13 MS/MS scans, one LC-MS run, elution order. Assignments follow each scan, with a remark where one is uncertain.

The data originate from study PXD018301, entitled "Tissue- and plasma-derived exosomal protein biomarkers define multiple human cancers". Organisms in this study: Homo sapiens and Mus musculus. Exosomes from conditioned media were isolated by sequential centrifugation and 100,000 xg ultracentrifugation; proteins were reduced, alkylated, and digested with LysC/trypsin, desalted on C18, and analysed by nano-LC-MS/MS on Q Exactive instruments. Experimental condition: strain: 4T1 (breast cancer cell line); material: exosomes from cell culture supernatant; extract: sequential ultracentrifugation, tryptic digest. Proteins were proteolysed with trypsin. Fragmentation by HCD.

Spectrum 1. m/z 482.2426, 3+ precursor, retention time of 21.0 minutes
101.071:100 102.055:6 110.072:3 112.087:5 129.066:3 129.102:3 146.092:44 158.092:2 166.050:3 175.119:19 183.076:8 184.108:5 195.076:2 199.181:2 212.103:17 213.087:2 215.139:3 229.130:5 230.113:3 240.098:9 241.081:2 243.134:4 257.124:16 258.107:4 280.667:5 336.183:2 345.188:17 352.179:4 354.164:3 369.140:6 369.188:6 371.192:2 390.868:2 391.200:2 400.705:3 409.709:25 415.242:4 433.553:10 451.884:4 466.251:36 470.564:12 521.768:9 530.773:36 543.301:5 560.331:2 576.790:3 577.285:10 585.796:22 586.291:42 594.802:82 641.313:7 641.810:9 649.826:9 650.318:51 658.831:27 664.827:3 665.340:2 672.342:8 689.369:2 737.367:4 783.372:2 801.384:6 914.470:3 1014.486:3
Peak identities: a1 101.071; Imm-E 102.055; Imm-R-NH3 112.087; b1 129.066; y1-NH3 158.092; y1 175.119; internal QT-H2O 212.103; internal EL-CO 215.139; a2 229.130; internal QT 230.113; b2-NH3 240.098; internal EL 243.134; b2 257.124; internal QE 258.107; y4 2+ 280.667; y5-H2O 2+ 336.183; y5 2+ 345.188; internal QEL 371.192; y6-H2O 2+ 400.705; y6 2+ 409.709; y3-NH3 415.242; y7 2+ 466.251; y8-H2O 2+ 521.768; y8 2+ 530.773; y4-NH3 543.301; y4 560.331; y9-H2O 2+ 585.796; y9-NH3 2+ 586.291; y9 2+ 594.802; y10-H2O 2+ 649.826; y10-NH3 2+ 650.318; y10 2+ 658.831; y5-NH3 672.342; y5 689.369; y6-NH3 801.384; y7-NH3 914.470
Best candidate: [+57.0215]-AQQELEEQTRR
Probability: 85%
Chemical formula: C57H97N21O23
Theoretical neutral mass: 1443.7066 Da
Error: -0.4 ppm
Precursor neutral mass: 1443.706 Da

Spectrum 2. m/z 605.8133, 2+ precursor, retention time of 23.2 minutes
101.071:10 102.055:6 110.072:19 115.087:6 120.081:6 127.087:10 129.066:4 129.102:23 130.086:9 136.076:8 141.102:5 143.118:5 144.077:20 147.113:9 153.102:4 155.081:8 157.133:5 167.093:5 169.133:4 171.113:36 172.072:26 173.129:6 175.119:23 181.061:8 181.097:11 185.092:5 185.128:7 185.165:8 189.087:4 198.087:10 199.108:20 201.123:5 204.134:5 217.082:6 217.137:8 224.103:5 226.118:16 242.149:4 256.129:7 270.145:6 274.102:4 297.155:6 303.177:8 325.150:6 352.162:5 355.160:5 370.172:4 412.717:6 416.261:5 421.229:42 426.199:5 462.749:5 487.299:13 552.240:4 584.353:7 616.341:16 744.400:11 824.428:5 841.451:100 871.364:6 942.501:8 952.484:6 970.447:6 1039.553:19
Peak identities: Imm-Q 101.071; Imm-E 102.055; internal GP-CO 127.087; a2 144.077; internal GP 155.081; internal AI-CO 157.133; internal PT-CO 171.113; b2 172.072; y1 175.119; internal PT-H2O 181.097; internal AI 185.128; internal PT 199.108; internal PQ 226.118; internal IQ 242.149; internal GPT 256.129; y2 303.177; b4-H2O 352.162; internal PQE 355.160; b4 370.172; y7-NH3 2+ 412.717; y3 416.261; y7 2+ 421.229; internal PQEA 426.199; y8-H2O 2+ 462.749; y4 487.299; y5 616.341; y6 744.400; y7-NH3 824.428; y7 841.451; y8 942.501; y9 1039.553
Best candidate: [+57.0215]-GGPTPQEAIQR
Probability: 70%
Precursor neutral mass: 1209.612 Da

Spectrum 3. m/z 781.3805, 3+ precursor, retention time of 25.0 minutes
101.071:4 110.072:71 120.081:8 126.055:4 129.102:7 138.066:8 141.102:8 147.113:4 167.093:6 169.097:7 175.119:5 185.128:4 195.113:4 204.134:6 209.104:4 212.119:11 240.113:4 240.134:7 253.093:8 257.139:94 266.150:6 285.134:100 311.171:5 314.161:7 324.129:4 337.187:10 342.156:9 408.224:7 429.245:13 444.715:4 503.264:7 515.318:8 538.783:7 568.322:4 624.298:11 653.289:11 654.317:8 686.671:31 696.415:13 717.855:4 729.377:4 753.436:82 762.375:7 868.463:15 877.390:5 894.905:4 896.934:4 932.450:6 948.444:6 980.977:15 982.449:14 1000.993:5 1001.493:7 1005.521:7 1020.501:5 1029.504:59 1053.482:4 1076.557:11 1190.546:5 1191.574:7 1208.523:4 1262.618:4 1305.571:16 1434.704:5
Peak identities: Imm-H 110.072; Imm-F 120.081; internal PA-CO 141.102; internal PA 169.097; internal PP 195.113; y1 204.134; internal AH 209.104; internal PAA 240.134; internal HD 253.093; a2 257.139; internal PPA 266.150; b2 285.134; internal PAAA 311.171; internal DAH 324.129; internal PPAA 337.187; internal PPAAA 408.224; y4 429.245; y9 2+ 503.264; y10 2+ 538.783; y5-NH3 568.322; y20 3+ 654.317; y21 3+ 686.671; y14 2+ 717.855; y7 753.436; y8 868.463; y18 2+ 896.934; y19 2+ 932.450; b19-H2O 2+ 948.444; y20 2+ 980.977; y9 1005.521; y21-H2O 2+ 1020.501; y21 2+ 1029.504; y10 1076.557; y12 1262.618; y14 1434.704
Best candidate: HFPPAAATDTAADAHDPARPGAK[+57.0215]
Probability: 25%
Precursor neutral mass: 2341.120 Da

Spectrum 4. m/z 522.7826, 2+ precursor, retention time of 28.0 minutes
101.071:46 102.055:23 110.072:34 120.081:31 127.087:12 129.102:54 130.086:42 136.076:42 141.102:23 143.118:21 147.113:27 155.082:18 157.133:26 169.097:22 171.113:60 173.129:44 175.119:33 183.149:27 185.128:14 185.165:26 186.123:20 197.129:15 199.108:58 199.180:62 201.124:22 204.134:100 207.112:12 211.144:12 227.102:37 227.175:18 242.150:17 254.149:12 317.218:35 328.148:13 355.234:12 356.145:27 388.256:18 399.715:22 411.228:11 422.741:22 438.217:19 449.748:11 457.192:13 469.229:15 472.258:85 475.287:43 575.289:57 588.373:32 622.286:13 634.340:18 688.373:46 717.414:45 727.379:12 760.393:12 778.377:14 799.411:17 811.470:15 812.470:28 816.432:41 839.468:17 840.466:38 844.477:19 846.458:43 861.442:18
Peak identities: no assignments
Best candidate: no peptide assigned
Precursor neutral mass: 1043.551 Da

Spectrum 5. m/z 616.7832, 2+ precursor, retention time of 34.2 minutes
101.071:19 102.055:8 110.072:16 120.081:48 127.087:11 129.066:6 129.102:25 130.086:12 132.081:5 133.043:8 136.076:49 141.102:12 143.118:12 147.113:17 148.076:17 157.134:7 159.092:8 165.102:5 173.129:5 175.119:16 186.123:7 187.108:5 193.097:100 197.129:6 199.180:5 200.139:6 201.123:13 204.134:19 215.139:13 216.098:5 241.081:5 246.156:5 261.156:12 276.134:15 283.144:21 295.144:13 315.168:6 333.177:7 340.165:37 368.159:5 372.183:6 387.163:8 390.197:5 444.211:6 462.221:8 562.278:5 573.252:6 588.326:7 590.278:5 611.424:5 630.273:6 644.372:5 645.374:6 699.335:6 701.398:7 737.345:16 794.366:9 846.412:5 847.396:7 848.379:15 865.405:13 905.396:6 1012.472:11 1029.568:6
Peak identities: no assignments
Best candidate: unidentified
Precursor neutral mass: 1231.552 Da

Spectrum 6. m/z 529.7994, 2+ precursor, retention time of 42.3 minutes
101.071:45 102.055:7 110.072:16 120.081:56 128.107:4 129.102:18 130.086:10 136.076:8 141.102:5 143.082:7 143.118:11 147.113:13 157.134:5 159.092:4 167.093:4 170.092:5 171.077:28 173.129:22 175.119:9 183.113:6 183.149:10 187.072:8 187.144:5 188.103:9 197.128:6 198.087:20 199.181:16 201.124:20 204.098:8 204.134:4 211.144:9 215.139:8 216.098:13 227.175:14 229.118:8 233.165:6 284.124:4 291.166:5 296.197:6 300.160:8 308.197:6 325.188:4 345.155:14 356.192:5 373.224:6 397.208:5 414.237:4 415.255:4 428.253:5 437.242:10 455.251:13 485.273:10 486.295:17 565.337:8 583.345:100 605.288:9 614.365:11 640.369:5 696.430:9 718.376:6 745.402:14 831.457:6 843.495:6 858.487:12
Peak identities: a1 101.071; Imm-E 102.055; Imm-F 120.081; y1-H2O 129.102; y1-NH3 130.086; y1 147.113; internal IP-CO 183.149; a2 188.103; b2-H2O 198.087; internal IP 211.144; b2 216.098; internal IPP 308.197; b3-H2O 345.155; internal PPLE 437.242; y4 486.295; y5-H2O 565.337; y5 583.345; y6 696.430; y7 843.495
Best candidate: [+57.0215]-ASFIPPLEK
Probability: 70%
Precursor neutral mass: 1057.584 Da

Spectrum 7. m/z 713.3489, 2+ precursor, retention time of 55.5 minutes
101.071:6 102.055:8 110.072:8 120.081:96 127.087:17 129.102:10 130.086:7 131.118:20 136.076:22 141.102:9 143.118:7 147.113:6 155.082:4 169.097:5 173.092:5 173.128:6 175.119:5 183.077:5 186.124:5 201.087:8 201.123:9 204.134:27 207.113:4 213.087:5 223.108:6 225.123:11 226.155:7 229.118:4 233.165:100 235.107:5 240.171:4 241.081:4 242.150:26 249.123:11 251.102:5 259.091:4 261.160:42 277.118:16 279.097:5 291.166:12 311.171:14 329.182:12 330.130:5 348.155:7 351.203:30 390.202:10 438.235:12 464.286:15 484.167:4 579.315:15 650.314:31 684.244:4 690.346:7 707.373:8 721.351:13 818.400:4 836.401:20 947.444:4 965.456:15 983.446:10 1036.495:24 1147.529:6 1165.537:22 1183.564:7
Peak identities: no assignments
Best candidate: none found
Precursor neutral mass: 1424.683 Da

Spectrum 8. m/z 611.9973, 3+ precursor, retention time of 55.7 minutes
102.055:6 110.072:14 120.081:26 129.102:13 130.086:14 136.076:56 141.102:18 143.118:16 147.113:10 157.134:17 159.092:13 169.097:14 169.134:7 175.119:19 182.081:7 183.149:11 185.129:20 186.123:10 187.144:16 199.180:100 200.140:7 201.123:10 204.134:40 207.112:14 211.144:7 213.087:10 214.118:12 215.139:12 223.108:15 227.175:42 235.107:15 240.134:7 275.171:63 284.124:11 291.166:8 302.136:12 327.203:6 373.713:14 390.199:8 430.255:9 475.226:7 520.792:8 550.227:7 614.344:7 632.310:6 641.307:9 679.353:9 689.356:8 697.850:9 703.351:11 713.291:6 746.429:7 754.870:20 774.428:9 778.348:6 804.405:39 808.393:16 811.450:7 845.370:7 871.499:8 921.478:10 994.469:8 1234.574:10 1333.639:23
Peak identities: y1-H2O 129.102; y1-NH3 130.086; Imm-Y 136.076; y1 147.113; a2 199.180; y2-H2O 200.140; y2-NH3 201.123; b2 227.175; internal IVN 327.203; y3 390.199; y4 550.227; y10 2+ 641.307; y11 2+ 697.850; y5 713.291; y12 2+ 754.870; y13 2+ 804.405; y8 994.469
Best candidate: LIVNLMRPLAYC[+57.0215]D[+57.0215]AK
Probability: 65%
Precursor neutral mass: 1832.970 Da

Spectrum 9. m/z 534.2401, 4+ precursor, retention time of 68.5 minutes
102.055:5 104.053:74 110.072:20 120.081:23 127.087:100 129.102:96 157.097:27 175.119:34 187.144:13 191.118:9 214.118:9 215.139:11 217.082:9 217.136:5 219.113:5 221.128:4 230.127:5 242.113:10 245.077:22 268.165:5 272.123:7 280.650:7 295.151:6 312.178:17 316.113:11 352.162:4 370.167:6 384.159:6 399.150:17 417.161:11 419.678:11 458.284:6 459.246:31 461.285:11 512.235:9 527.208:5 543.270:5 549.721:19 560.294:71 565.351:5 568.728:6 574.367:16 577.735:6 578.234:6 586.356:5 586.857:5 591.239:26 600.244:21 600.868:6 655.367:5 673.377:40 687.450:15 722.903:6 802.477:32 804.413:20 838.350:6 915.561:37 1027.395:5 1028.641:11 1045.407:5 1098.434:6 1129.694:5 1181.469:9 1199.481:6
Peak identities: Imm-E 102.055; Imm-M 104.053; Imm-H 110.072; Imm-F 120.081; a1 127.087; y1 175.119; internal LT-CO 187.144; a2 214.118; internal LT 215.139; y3 2+ 230.127; b2 242.113; y4 2+ 280.650; y2-NH3 295.151; y2 312.178; b3-H2O 352.162; b6 2+ 384.159; b7 2+ 419.678; y3 459.246; y4-NH3 543.270; b9 2+ 549.721; y4 560.294; b10-H2O 2+ 591.239; b10 2+ 600.244; y5-H2O 655.367; y5 673.377; y6 804.413; b7 838.350; b9 1098.434; b10-H2O 1181.469; b10 1199.481
Best candidate: [+57.0215]-PSQMEHAMETMMLTFHR
Probability: 65%
Precursor neutral mass: 2132.931 Da

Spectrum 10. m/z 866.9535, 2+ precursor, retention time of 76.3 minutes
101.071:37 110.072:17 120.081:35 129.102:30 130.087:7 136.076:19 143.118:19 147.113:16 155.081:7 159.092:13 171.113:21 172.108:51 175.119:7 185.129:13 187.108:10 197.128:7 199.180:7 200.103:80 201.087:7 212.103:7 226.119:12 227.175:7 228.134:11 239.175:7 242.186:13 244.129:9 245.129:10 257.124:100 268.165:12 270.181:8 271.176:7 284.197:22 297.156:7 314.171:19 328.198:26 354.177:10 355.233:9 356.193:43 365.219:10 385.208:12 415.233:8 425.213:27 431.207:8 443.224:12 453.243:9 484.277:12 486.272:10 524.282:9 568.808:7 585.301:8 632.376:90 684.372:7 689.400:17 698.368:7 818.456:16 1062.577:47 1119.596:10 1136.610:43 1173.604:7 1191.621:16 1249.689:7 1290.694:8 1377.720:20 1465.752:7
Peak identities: a1 101.071; Imm-F 120.081; y1-H2O 129.102; y1-NH3 130.087; internal GL-CO 143.118; y1 147.113; internal PG 155.081; Imm-W 159.092; internal GL 171.113; a2 172.108; internal VS 187.108; b2 200.103; internal GVS-H2O 226.119; internal AGV 228.134; internal GVS 244.129; internal PF 245.129; b3 257.124; internal PGL 268.165; a4 328.198; b4 356.193; y3 365.219; a5 415.233; b5-H2O 425.213; internal PFW 431.207; b5 443.224; internal PGLFA 486.272; b6-H2O 524.282; y6 632.376; internal PFWPGL 698.368; y7 818.456; y9 1062.577; y10-H2O 1173.604; y10 1191.621; y11 1290.694; y12 1377.720
Best candidate: [+57.0215]-AAGVSVEPFWPGLFAK
Probability: 75%
Precursor neutral mass: 1731.892 Da

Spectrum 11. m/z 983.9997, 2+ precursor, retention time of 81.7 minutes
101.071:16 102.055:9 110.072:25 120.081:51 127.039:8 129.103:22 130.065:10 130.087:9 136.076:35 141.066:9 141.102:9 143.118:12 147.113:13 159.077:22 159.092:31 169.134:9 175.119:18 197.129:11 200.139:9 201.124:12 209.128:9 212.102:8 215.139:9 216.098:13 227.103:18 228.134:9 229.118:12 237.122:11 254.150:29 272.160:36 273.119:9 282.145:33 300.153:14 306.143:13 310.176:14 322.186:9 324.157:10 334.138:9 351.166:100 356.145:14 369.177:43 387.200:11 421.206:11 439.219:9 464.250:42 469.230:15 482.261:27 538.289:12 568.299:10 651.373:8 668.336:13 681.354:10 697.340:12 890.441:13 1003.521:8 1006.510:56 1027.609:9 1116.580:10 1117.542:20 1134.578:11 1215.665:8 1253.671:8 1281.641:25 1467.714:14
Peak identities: Imm-Q 101.071; Imm-E 102.055; Imm-F 120.081; y1-H2O 129.103; y1-NH3 130.087; Imm-Y 136.076; y1 147.113; a1 159.077; Imm-W 159.092; internal IS 201.124; internal PE 227.103; internal VE 229.118; a2 272.160; b2-H2O 282.145; b2 300.153; y2 310.176; internal PEE 356.145; b3-H2O 369.177; internal SLW 387.200; y3-H2O 421.206; y3 439.219; internal PEEL 469.230; b4-H2O 482.261; y4 538.289; internal PEELV 568.299; y5 651.373; b5-H2O 668.336; internal PEELVE 697.340; y8 1006.510; y9-NH3 1117.542; y9 1134.578; y10 1281.641; y11 1467.714
Best candidate: [+57.0215]-EISLWFQPEELVEYK
Probability: 35%
Competing matches: E[+57.0215]ISLWFQPEELVEYK, 30%
Too few site-determining ions to place the modification firmly.
Precursor neutral mass: 1965.985 Da

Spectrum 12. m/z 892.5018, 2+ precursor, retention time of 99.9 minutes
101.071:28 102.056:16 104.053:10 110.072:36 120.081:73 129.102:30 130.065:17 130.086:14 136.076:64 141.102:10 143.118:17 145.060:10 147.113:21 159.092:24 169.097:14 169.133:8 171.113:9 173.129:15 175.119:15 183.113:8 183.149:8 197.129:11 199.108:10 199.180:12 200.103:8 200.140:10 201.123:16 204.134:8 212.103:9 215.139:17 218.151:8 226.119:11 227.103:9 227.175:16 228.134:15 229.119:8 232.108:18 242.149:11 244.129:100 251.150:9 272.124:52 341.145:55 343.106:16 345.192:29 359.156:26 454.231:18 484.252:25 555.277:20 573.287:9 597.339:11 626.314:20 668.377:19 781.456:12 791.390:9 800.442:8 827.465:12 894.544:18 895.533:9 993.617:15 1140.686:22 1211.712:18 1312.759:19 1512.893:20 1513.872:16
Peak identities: Imm-E 102.056; Imm-H 110.072; Imm-F 120.081; y1-H2O 129.102; y1-NH3 130.086; a1 145.060; y1 147.113; internal LT-H2O 197.129; internal LI-CO 199.180; y2-H2O 200.140; y2-NH3 201.123; internal LT 215.139; y2 218.151; internal LI 227.175; a2 244.129; internal LH 251.150; b2 272.124; b3-H2O 341.145; b3 359.156; b4-H2O 454.231; y4 484.252; b5-H2O 555.277; b5 573.287; y5 597.339; b6-H2O 626.314; y6 668.377; y7 781.456; b7 791.390; y8 894.544; y9 993.617; y10 1140.686; y11 1211.712; y12 1312.759; y14 1512.893
Best candidate: [+57.0215]-DVSLTAFVLIALHEAK
Probability: 60%
Competing matches: D[+57.0215]VSLTAFVLIALHEAK, 10%
Too few site-determining ions to place the modification firmly.
Precursor neutral mass: 1782.989 Da

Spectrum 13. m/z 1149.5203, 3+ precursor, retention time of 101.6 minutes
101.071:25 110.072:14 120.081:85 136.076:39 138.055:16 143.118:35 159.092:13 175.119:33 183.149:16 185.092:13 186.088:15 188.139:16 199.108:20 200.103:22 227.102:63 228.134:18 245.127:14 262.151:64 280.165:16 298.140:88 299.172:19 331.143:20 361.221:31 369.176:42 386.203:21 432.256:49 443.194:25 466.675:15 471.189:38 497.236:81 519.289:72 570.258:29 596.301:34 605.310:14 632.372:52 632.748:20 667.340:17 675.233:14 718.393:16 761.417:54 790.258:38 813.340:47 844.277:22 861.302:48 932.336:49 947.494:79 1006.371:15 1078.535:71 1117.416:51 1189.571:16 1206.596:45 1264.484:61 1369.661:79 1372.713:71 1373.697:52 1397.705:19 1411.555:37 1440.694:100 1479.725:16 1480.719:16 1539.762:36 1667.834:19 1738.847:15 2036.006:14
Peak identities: Imm-Q 101.071; Imm-F 120.081; Imm-Y 136.076; a1 143.118; Imm-W 159.092; y1 175.119; internal GQ 186.088; internal PE-CO 199.108; internal AQ 200.103; internal PE 227.102; internal QV 228.134; y2-NH3 245.127; y2 262.151; internal PEA 298.140; internal AQV 299.172; b2 331.143; y3 361.221; internal PEAA 369.176; y4 432.256; internal PEAAQ 497.236; y5 519.289; internal PEAAQV 596.301; y6 632.372; b6 675.233; y7 761.417; b7 790.258; b8 861.302; b9 932.336; y8 947.494; y9 1078.535; b11 1117.416; y10-NH3 1189.571; y10 1206.596; b12 1264.484; y11 1369.661; b13 1411.555; y12 1440.694; y13 1539.762; y14 1667.834; y15 1738.847; y18 2036.006
Best candidate: [+57.0215]-LC[+57.0215]GGDDDAAGQFFPEAAQVAYQMWELSAVSR
Probability: 35%
Competing matches: LC[+57.0215]GGD[+57.0215]DDAAGQFFPEAAQVAYQMWELSAVSR, 15%; LC[+57.0215]GGDD[+57.0215]DAAGQFFPEAAQVAYQMWELSAVSR, 15%
Too few site-determining ions to place the modification firmly.
Precursor neutral mass: 3445.539 Da